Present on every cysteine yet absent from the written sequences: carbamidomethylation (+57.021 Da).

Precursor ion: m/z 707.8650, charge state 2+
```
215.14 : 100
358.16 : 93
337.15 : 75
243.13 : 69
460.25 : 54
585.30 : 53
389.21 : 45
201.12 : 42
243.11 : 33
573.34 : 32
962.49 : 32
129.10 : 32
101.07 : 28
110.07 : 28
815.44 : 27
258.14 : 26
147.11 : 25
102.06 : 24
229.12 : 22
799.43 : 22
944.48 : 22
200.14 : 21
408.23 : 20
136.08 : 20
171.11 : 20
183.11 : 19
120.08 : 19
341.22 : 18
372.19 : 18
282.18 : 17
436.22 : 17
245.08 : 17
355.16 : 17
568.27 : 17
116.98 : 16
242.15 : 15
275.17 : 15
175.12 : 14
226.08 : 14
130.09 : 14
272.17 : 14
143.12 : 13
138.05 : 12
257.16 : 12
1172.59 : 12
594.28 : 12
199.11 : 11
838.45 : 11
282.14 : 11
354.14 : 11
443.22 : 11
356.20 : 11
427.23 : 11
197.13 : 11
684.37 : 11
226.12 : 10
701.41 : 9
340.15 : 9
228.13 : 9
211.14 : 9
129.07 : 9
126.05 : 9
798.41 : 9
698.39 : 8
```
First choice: LEDLENQLANQK (0.99)
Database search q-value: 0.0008
Residues the ladder does not order: L1-E2
Labelled peaks:
imm(Q) 101.07
imm(E) 102.06
y1-18 129.10
y1-17 130.09
y1 147.11
internal DL-28 201.12
a2 215.14
internal DL 229.12
internal QL 242.15
internal NQ 243.11
b2 243.13
internal ED 245.08
y2-18 257.16
y2-17 258.14
y2 275.17
b3-18 340.15
internal NQL 356.20
b3 358.16
y3-17 372.19
y3 389.21
y7^2+ 408.23
internal NQLA 427.23
y4-17 443.22
y4 460.25
y5 573.34
y6-17 684.37
y6 701.41
y7-17 798.41
y7 815.44
y8 944.48
y10 1172.59

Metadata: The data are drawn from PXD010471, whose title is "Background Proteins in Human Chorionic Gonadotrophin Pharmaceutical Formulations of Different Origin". The sample derives from Homo sapiens. Formulations dissolved in 50 mM TEAB, reduced with DTT, alkylated with iodoacetamide, trypsin-digested overnight; LC-MS/MS on a Q Exactive. Enzyme used for proteolysis: trypsin. The peptide ions were fragmented by HCD; the mass spectrometer was Q Exactive.